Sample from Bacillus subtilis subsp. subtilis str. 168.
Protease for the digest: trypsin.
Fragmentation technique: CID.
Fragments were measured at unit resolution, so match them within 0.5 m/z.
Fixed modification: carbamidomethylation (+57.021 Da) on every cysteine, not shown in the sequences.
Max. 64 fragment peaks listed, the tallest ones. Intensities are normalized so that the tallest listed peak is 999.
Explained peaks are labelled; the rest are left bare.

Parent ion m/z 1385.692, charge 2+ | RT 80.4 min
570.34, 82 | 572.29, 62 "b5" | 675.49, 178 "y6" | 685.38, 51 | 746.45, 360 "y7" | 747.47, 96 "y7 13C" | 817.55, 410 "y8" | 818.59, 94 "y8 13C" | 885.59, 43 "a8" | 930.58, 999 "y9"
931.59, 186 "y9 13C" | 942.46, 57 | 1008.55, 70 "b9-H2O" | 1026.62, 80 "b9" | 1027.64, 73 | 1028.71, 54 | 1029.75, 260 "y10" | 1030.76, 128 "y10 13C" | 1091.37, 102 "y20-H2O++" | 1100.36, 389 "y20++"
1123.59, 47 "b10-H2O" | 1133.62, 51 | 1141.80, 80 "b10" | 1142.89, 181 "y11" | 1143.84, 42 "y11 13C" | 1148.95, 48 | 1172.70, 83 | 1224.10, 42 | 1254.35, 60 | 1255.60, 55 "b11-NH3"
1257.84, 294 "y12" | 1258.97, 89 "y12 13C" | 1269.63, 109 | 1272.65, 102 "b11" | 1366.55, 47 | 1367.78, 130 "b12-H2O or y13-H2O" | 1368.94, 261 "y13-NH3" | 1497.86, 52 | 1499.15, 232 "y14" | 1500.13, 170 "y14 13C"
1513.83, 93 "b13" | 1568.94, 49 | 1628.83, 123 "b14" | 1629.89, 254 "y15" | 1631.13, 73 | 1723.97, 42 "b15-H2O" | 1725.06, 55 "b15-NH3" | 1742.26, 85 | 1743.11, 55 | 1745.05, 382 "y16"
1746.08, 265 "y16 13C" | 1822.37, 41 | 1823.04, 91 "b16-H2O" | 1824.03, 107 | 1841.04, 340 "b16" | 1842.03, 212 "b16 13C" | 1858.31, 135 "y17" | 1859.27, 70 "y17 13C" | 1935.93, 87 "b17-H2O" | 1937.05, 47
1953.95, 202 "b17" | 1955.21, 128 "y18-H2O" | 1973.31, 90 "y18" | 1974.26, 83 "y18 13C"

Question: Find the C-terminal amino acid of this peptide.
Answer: Lysine, written K.

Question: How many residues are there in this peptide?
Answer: 25 amino acid residues.

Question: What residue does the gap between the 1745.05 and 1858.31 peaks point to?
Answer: Gap of 113.26 observed, consistent with residue mass 113.08 for leucine or isoleucine (L/I).

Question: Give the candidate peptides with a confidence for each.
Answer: EEVVDPEDIDMLQDLVLAATNEALK
ID confidence: almost certain

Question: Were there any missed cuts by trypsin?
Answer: Count: 0.

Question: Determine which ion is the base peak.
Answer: m/z 930.58, ion y9, the last 9 residues (LAATNEALK), charge 1+.

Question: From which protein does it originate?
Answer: Nucleoid-associated protein YaaK (yaaK, P24281), residues 60 to 84.